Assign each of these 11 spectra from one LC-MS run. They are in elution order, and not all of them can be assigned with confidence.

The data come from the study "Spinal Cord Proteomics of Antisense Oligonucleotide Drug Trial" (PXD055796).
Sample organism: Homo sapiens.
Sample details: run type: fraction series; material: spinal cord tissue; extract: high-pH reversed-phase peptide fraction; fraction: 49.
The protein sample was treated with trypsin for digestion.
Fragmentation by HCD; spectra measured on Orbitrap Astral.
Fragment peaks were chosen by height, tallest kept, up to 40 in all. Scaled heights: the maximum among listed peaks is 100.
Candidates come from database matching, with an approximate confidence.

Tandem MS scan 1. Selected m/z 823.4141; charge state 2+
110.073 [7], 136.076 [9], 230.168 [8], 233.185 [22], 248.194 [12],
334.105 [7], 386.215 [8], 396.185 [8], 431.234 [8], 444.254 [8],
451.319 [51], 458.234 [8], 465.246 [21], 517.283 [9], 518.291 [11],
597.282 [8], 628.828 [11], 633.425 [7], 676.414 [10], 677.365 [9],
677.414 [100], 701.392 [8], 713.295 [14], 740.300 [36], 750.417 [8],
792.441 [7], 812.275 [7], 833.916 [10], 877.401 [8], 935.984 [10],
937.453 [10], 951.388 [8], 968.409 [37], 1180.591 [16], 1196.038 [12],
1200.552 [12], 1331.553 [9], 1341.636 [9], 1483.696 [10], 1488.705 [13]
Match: (tmtpro)-C(cam)C(cam)DLDPEK(tmtpro) as its M+1 isotope
Match confidence: 0.98
Monoisotopic mass: 1643.8144 Da
Bonds covered: 5 of 7
Peak annotations:
110.073 [7] (?), 136.076 [9] (?), 230.168 [8] (?), 233.185 [22] (?), 248.194 [12] (?),
334.105 [7] (?), 386.215 [8] (?), 396.185 [8] (?), 431.234 [8] (?), 444.254 [8] (?),
451.319 [51] (y1), 458.234 [8] (?), 465.246 [21] (b1), 517.283 [9] (?), 518.291 [11] (?),
597.282 [8] (a2), 628.828 [11] (?), 633.425 [7] (?), 676.414 [10] (?), 677.365 [9] (?),
677.414 [100] (y3), 701.392 [8] (?), 713.295 [14] (?), 740.300 [36] (b3), 750.417 [8] (?),
792.441 [7] (y4), 812.275 [7] (?), 833.916 [10] (?), 877.401 [8] (?), 935.984 [10] (?),
937.453 [10] (?), 951.388 [8] (?), 968.409 [37] (b5), 1180.591 [16] (y7), 1196.038 [12] (?),
1200.552 [12] (?), 1331.553 [9] (?), 1341.636 [9] (?), 1483.696 [10] (?), 1488.705 [13] (?)

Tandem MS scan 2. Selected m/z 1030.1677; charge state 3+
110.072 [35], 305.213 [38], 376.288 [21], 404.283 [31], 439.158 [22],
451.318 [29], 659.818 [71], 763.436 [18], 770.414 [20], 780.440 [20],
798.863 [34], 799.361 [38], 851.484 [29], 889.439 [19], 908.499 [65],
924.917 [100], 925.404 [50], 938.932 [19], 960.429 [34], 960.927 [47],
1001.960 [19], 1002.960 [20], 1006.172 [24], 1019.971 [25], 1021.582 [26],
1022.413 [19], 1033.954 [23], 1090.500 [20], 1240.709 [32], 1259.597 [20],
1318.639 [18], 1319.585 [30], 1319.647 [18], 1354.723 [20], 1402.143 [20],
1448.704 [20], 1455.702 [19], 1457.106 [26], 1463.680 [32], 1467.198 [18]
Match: (tmtpro)-VHNDAQSFDYDHDAFLGAEEAK(tmtpro) as its M+1 isotope
Match confidence: 0.99
Monoisotopic mass: 3086.4867 Da
Bonds covered: 12 of 21
Peak annotations:
110.072 [35] (imm H), 305.213 [38] (intact tag), 376.288 [21] (a1), 404.283 [31] (b1), 439.158 [22] (internal DHDA),
451.318 [29] (y1), 659.818 [71] (b9++), 763.436 [18] (?), 770.414 [20] (b4), 780.440 [20] (y4),
798.863 [34] (b11++), 799.361 [38] (b11++ M+1), 851.484 [29] (y5), 889.439 [19] (?), 908.499 [65] (y6),
924.917 [100] (b13++), 925.404 [50] (?), 938.932 [19] (?), 960.429 [34] (b14++), 960.927 [47] (b14++ M+1),
1001.960 [19] (?), 1002.960 [20] (?), 1006.172 [24] (?), 1019.971 [25] (?), 1021.582 [26] (y7),
1022.413 [19] (?), 1033.954 [23] (b15++), 1090.500 [20] (b16++), 1240.709 [32] (?), 1259.597 [20] (?),
1318.639 [18] (b9), 1319.585 [30] (?), 1319.647 [18] (b9 M+1), 1354.723 [20] (y10), 1402.143 [20] (?),
1448.704 [20] (?), 1455.702 [19] (?), 1457.106 [26] (?), 1463.680 [32] (b10-H2O), 1467.198 [18] (?)

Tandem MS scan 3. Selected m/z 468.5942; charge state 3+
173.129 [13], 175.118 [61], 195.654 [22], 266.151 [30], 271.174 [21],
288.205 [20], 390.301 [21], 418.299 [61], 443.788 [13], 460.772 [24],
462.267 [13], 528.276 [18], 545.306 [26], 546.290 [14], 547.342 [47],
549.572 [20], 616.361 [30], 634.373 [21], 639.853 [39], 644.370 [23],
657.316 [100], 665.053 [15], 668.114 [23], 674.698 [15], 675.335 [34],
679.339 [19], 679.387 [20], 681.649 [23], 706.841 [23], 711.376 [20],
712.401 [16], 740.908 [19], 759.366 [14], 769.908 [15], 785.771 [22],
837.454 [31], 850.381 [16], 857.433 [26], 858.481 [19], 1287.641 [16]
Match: (tmtpro)-IESLE(-h2o)EEIR
Match confidence: 0.60
Next best: (tmtpro)-IES(-h2o)LEEEIR (0.20); something unlisted (0.20)
Peak annotations, taking the likeliest candidate:
173.129 [13] (?), 175.118 [61] (y1), 195.654 [22] (?), 266.151 [30] (?), 271.174 [21] (y2-NH3),
288.205 [20] (y2), 390.301 [21] (a1), 418.299 [61] (b1), 443.788 [13] (?), 460.772 [24] (?),
462.267 [13] (?), 528.276 [18] (y4-H2O), 545.306 [26] (?), 546.290 [14] (y4), 547.342 [47] (b2),
549.572 [20] (?), 616.361 [30] (b3-H2O), 634.373 [21] (b3), 639.853 [39] (?), 644.370 [23] (?),
657.316 [100] (y5), 665.053 [15] (?), 668.114 [23] (?), 674.698 [15] (?), 675.335 [34] (?),
679.339 [19] (?), 679.387 [20] (?), 681.649 [23] (?), 706.841 [23] (?), 711.376 [20] (?),
712.401 [16] (?), 740.908 [19] (?), 759.366 [14] (?), 769.908 [15] (?), 785.771 [22] (?),
837.454 [31] (?), 850.381 [16] (?), 857.433 [26] (y7), 858.481 [19] (b5), 1287.641 [16] (?)

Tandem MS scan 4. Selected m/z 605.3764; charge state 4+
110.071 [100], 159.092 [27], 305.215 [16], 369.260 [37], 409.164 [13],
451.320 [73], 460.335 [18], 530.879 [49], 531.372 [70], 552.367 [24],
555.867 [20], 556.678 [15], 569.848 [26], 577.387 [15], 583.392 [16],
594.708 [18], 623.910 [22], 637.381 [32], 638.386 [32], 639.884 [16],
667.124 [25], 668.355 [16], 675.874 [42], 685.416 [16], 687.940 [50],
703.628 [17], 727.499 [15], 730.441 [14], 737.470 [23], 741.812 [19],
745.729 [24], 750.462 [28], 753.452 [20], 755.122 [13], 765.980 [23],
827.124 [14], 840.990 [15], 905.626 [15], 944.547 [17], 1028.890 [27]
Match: (tmtpro)-K(tmtpro)PLLWQVGHLGEK(tmtpro) as its M+1 isotope
Match confidence: 0.99
Monoisotopic mass: 2416.4776 Da
Bonds covered: 8 of 12
Peak annotations:
110.071 [100] (imm H), 159.092 [27] (imm W), 305.215 [16] (intact tag), 369.260 [37] (b1++), 409.164 [13] (?),
451.320 [73] (y1), 460.335 [18] (?), 530.879 [49] (?), 531.372 [70] (?), 552.367 [24] (?),
555.867 [20] (?), 556.678 [15] (b9+++), 569.848 [26] (?), 577.387 [15] (?), 583.392 [16] (?),
594.708 [18] (?), 623.910 [22] (b5++), 637.381 [32] (y3), 638.386 [32] (y3 M+1), 639.884 [16] (?),
667.124 [25] (?), 668.355 [16] (?), 675.874 [42] (?), 685.416 [16] (?), 687.940 [50] (b6++),
703.628 [17] (?), 727.499 [15] (?), 730.441 [14] (?), 737.470 [23] (b7++), 741.812 [19] (?),
745.729 [24] (?), 750.462 [28] (y4), 753.452 [20] (?), 755.122 [13] (?), 765.980 [23] (b8++),
827.124 [14] (?), 840.990 [15] (y12++), 905.626 [15] (?), 944.547 [17] (y6), 1028.890 [27] (?)

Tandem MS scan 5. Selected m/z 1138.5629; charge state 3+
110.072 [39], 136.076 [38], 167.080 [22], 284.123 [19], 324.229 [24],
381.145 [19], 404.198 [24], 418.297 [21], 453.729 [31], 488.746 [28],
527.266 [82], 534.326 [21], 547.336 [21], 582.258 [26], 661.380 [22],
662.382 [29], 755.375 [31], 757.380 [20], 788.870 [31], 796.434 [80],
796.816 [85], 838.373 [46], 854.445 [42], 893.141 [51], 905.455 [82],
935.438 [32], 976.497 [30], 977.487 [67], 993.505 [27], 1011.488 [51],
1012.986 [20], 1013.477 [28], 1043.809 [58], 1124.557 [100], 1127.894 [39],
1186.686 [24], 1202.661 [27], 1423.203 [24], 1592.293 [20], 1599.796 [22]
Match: (tmtpro)-LDQEDALLGSYPVDDGC(cam)RIHVIDHSGAR as its M+1 isotope
Match confidence: 0.90
Monoisotopic mass: 3411.6802 Da
Bonds covered: 8 of 27
Peak annotations:
110.072 [39] (imm H), 136.076 [38] (imm Y), 167.080 [22] (?), 284.123 [19] (?), 324.229 [24] (?),
381.145 [19] (?), 404.198 [24] (?), 418.297 [21] (b1), 453.729 [31] (?), 488.746 [28] (?),
527.266 [82] (y5), 534.326 [21] (?), 547.336 [21] (?), 582.258 [26] (?), 661.380 [22] (b3),
662.382 [29] (b3 M+1), 755.375 [31] (y7), 757.380 [20] (?), 788.870 [31] (?), 796.434 [80] (?),
796.816 [85] (?), 838.373 [46] (?), 854.445 [42] (y8), 893.141 [51] (?), 905.455 [82] (b5),
935.438 [32] (?), 976.497 [30] (b6), 977.487 [67] (?), 993.505 [27] (?), 1011.488 [51] (?),
1012.986 [20] (?), 1013.477 [28] (?), 1043.809 [58] (?), 1124.557 [100] (?), 1127.894 [39] (?),
1186.686 [24] (?), 1202.661 [27] (b8), 1423.203 [24] (?), 1592.293 [20] (?), 1599.796 [22] (?)

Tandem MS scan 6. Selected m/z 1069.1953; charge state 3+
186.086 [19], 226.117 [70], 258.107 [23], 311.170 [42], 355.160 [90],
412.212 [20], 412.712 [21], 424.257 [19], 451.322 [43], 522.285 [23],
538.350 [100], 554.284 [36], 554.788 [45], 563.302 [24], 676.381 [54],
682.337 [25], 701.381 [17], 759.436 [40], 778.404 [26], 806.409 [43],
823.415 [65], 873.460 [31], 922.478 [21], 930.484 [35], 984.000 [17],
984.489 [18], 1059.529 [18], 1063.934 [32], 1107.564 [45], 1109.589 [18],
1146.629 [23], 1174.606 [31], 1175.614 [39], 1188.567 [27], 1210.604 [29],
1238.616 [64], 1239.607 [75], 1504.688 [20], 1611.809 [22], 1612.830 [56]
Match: (tmtpro)-EEIM(ox)VQGMPQEPVNIEEGDGYSK(tmtpro) as its M+2 isotope
Match confidence: 0.99
Monoisotopic mass: 3202.5659 Da
Bonds covered: 13 of 22
Peak annotations:
186.086 [19] (internal QG), 226.117 [70] (internal PQ), 258.107 [23] (internal QE), 311.170 [42] (internal PVN), 355.160 [90] (internal PQE),
412.212 [20] (?), 412.712 [21] (?), 424.257 [19] (internal PVNI), 451.322 [43] (y1), 522.285 [23] (?),
538.350 [100] (y2), 554.284 [36] (?), 554.788 [45] (?), 563.302 [24] (b2), 676.381 [54] (b3),
682.337 [25] (internal PVNIEE), 701.381 [17] (?), 759.436 [40] (?), 778.404 [26] (?), 806.409 [43] (y12++),
823.415 [65] (b4), 873.460 [31] (y5), 922.478 [21] (b5), 930.484 [35] (y6), 984.000 [17] (?),
984.489 [18] (?), 1059.529 [18] (y7), 1063.934 [32] (?), 1107.564 [45] (b7), 1109.589 [18] (?),
1146.629 [23] (?), 1174.606 [31] (b8-CH4SO), 1175.614 [39] (b8-CH4SO M+1), 1188.567 [27] (y8), 1210.604 [29] (a8),
1238.616 [64] (b8), 1239.607 [75] (?), 1504.688 [20] (?), 1611.809 [22] (y12), 1612.830 [56] (?)

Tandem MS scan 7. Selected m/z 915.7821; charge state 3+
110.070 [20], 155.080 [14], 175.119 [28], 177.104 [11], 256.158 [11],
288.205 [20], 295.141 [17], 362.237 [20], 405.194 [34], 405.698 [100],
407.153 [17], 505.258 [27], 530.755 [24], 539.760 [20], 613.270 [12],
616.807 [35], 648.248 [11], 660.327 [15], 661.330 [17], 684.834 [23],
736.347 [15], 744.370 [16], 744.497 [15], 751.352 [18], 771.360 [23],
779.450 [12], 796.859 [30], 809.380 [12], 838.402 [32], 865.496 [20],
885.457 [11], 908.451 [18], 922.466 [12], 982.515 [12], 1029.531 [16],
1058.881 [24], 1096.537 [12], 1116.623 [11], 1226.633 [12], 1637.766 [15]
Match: (tmtpro)-HN(deam)HDLSSYQDTIQQLENELR
Match confidence: 0.85
Next best: something unlisted (0.15)
Monoisotopic mass: 2744.3326 Da
Bonds covered: 8 of 19
Peak annotations:
110.070 [20] (imm H), 155.080 [14] (?), 175.119 [28] (y1), 177.104 [11] (?), 256.158 [11] (?),
288.205 [20] (y2), 295.141 [17] (?), 362.237 [20] (?), 405.194 [34] (b4++), 405.698 [100] (?),
407.153 [17] (internal YQD), 505.258 [27] (b6++), 530.755 [24] (?), 539.760 [20] (b7-H2O++), 613.270 [12] (?),
616.807 [35] (?), 648.248 [11] (?), 660.327 [15] (y5), 661.330 [17] (?), 684.834 [23] (?),
736.347 [15] (?), 744.370 [16] (?), 744.497 [15] (?), 751.352 [18] (?), 771.360 [23] (?),
779.450 [12] (?), 796.859 [30] (?), 809.380 [12] (b4), 838.402 [32] (?), 865.496 [20] (?),
885.457 [11] (?), 908.451 [18] (?), 922.466 [12] (b5), 982.515 [12] (?), 1029.531 [16] (y8),
1058.881 [24] (?), 1096.537 [12] (b7), 1116.623 [11] (?), 1226.633 [12] (y10-NH3), 1637.766 [15] (?)

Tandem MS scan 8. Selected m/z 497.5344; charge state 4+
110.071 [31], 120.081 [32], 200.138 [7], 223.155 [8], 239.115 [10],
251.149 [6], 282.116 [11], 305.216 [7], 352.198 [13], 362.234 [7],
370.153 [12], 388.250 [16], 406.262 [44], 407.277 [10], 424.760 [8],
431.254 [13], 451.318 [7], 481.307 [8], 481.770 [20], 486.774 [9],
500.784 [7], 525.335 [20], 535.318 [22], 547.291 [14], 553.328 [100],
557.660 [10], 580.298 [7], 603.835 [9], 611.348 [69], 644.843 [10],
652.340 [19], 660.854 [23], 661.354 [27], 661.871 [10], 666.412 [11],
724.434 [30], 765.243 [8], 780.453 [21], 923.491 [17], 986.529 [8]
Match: (tmtpro)-TFINLMTHIC(cam)K(tmtpro) as its M+1 isotope
Match confidence: 0.99
Monoisotopic mass: 1985.1088 Da
Bonds covered: 10 of 10
Peak annotations:
110.071 [31] (imm H), 120.081 [32] (imm F), 200.138 [7] (?), 223.155 [8] (internal HI-CO), 239.115 [10] (internal TH),
251.149 [6] (internal HI), 282.116 [11] (?), 305.216 [7] (intact tag), 352.198 [13] (internal THI), 362.234 [7] (?),
370.153 [12] (internal MTH), 388.250 [16] (?), 406.262 [44] (b1), 407.277 [10] (?), 424.760 [8] (?),
431.254 [13] (y4++), 451.318 [7] (y1), 481.307 [8] (?), 481.770 [20] (y5++), 486.774 [9] (?),
500.784 [7] (?), 525.335 [20] (a2), 535.318 [22] (b2-H2O), 547.291 [14] (y6++), 553.328 [100] (b2),
557.660 [10] (?), 580.298 [7] (?), 603.835 [9] (y7++), 611.348 [69] (y2), 644.843 [10] (?),
652.340 [19] (y8-NH3++), 660.854 [23] (y8++), 661.354 [27] (y8++ M+1), 661.871 [10] (?), 666.412 [11] (b3),
724.434 [30] (y3), 765.243 [8] (?), 780.453 [21] (b4), 923.491 [17] (?), 986.529 [8] (?)

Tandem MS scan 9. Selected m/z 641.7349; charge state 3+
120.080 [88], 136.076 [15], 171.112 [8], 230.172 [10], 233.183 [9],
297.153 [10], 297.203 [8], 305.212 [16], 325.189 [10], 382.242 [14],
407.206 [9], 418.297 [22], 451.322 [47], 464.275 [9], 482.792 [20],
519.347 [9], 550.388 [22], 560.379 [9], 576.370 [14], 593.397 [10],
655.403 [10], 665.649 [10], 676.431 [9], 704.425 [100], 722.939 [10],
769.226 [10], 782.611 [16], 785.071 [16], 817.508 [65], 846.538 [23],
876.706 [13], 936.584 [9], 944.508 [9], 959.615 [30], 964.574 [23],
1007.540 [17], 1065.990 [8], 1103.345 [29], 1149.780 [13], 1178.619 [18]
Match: (tmtpro)-LTGQLFLGGS(-h2o)IVK(tmtpro)
Match confidence: 0.85
Next best: something unlisted (0.15)
Monoisotopic mass: 1922.1850 Da
Bonds covered: 9 of 12
Peak annotations:
120.080 [88] (imm F), 136.076 [15] (?), 171.112 [8] (internal LG), 230.172 [10] (?), 233.183 [9] (?),
297.153 [10] (internal LGGS(-h2o)), 297.203 [8] (?), 305.212 [16] (intact tag), 325.189 [10] (?), 382.242 [14] (?),
407.206 [9] (?), 418.297 [22] (b1), 451.322 [47] (y1), 464.275 [9] (?), 482.792 [20] (?),
519.347 [9] (b2), 550.388 [22] (y2), 560.379 [9] (?), 576.370 [14] (b3), 593.397 [10] (?),
655.403 [10] (?), 665.649 [10] (?), 676.431 [9] (a4), 704.425 [100] (b4), 722.939 [10] (?),
769.226 [10] (?), 782.611 [16] (?), 785.071 [16] (?), 817.508 [65] (b5), 846.538 [23] (y6),
876.706 [13] (?), 936.584 [9] (a6), 944.508 [9] (?), 959.615 [30] (y7), 964.574 [23] (b6),
1007.540 [17] (?), 1065.990 [8] (?), 1103.345 [29] (?), 1149.780 [13] (?), 1178.619 [18] (?)

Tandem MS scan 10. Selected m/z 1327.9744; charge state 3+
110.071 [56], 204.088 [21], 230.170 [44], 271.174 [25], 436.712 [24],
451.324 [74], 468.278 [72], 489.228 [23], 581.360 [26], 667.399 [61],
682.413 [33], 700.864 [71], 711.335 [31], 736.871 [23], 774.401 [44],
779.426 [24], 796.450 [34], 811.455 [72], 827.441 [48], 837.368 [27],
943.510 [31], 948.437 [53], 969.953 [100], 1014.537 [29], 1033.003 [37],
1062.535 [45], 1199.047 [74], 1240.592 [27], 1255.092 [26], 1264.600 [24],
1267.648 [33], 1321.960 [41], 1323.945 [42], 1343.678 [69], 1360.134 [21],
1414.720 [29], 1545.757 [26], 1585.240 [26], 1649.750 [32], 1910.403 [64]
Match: (tmtpro)-YITEPEMVFEEHEVNEDIQPMTAFESEK(tmtpro) as its M+2 isotope
Match confidence: 0.99
Monoisotopic mass: 3978.9040 Da
Bonds covered: 14 of 27
Peak annotations:
110.071 [56] (imm H), 204.088 [21] (?), 230.170 [44] (?), 271.174 [25] (?), 436.712 [24] (?),
451.324 [74] (y1), 468.278 [72] (b1), 489.228 [23] (?), 581.360 [26] (b2), 667.399 [61] (y3),
682.413 [33] (b3), 700.864 [71] (?), 711.335 [31] (?), 736.871 [23] (?), 774.401 [44] (?),
779.426 [24] (y4-NH3), 796.450 [34] (y4), 811.455 [72] (b4), 827.441 [48] (?), 837.368 [27] (?),
943.510 [31] (y5), 948.437 [53] (?), 969.953 [100] (b13++), 1014.537 [29] (y6), 1033.003 [37] (?),
1062.535 [45] (?), 1199.047 [74] (?), 1240.592 [27] (?), 1255.092 [26] (b18++), 1264.600 [24] (?),
1267.648 [33] (b8), 1321.960 [41] (?), 1323.945 [42] (?), 1343.678 [69] (y9), 1360.134 [21] (?),
1414.720 [29] (b9), 1545.757 [26] (?), 1585.240 [26] (y24++), 1649.750 [32] (y25++), 1910.403 [64] (?)

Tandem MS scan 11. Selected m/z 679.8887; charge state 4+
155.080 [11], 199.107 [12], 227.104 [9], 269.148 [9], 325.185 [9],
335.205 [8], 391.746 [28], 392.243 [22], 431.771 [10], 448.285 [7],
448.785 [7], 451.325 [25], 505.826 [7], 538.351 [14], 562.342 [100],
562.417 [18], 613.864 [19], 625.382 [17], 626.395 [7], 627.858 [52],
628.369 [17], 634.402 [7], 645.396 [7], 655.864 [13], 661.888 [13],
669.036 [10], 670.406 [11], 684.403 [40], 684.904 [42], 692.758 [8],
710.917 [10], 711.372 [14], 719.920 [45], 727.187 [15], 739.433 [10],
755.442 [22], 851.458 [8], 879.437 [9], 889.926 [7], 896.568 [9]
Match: (tmtpro)-QVHLLLDMLAAIAGPENSSK(tmtpro) as its M+1 isotope
Match confidence: 0.99
Monoisotopic mass: 2714.5286 Da
Bonds covered: 12 of 19
Peak annotations:
155.080 [11] (internal GP), 199.107 [12] (internal PE-CO), 227.104 [9] (internal PE), 269.148 [9] (?), 325.185 [9] (?),
335.205 [8] (b3++), 391.746 [28] (b4++), 392.243 [22] (?), 431.771 [10] (?), 448.285 [7] (b5++),
448.785 [7] (b5++ M+1), 451.325 [25] (y1), 505.826 [7] (?), 538.351 [14] (y2), 562.342 [100] (b7++),
562.417 [18] (?), 613.864 [19] (?), 625.382 [17] (y3), 626.395 [7] (?), 627.858 [52] (b8++),
628.369 [17] (?), 634.402 [7] (?), 645.396 [7] (?), 655.864 [13] (?), 661.888 [13] (?),
669.036 [10] (?), 670.406 [11] (?), 684.403 [40] (b9++), 684.904 [42] (b9++ M+1), 692.758 [8] (?),
710.917 [10] (b10-H2O++), 711.372 [14] (?), 719.920 [45] (b10++), 727.187 [15] (?), 739.433 [10] (y4),
755.442 [22] (b11++), 851.458 [8] (y5-NH3), 879.437 [9] (?), 889.926 [7] (?), 896.568 [9] (?)